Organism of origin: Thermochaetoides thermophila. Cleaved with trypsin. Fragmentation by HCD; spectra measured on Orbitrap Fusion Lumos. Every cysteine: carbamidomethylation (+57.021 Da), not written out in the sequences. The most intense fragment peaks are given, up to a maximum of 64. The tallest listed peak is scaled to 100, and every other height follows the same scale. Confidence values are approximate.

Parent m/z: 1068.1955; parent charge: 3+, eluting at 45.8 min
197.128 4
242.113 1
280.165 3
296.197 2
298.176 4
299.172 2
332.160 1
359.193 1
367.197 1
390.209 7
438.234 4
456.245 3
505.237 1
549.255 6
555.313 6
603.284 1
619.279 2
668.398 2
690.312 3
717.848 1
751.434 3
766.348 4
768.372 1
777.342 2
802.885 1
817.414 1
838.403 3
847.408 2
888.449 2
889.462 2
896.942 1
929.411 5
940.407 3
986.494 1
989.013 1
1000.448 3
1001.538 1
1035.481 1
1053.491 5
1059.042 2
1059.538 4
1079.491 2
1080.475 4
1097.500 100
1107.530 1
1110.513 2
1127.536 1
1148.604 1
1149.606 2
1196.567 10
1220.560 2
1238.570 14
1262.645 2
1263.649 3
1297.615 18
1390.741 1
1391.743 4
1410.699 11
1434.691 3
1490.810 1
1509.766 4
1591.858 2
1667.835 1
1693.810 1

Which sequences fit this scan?
MKETAESYLGQPVTSAVITVPAYFNDSQR
Match probability: 99%

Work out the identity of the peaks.
1097.500  y(9)
1297.615  y(11)
1238.570  b(11)
1410.699  y(12)
1196.567  y(10)
390.209  y(3)
549.255  y(9)^2
555.313  int PVTSAV
1053.491  b(9)
929.411  y(7)
1080.475  y(9)-17
1509.766  y(13)
298.176  int PVT
197.128  int PV
766.348  y(6)
838.403  b(16)-18^2
1000.448  y(8)
456.245  int PVTSA
1434.691  b(13)
280.165  int PVT-18
940.407  b(8)
690.312  b(6)
619.279  y(5)
847.408  b(16)^2
1079.491  y(9)-18
299.172  int LGQ
777.342  b(7)
1110.513  b(10)
1220.560  b(11)-18
332.160  int PAY
717.848  b(13)^2
359.193  int KET
1693.810  b(16)
802.885  b(15)-18^2
896.942  b(17)^2
1035.481  b(9)-18
768.372  b(14)^2
505.237  y(4)
1667.835  y(15)

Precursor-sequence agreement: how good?
The theoretical value, m/z 1068.1957, yields a relative error of -0.2 ppm.

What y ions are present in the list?
y3, y4, y5, y6, y7, y8, y9, y10, y11, y12, y13 and y15.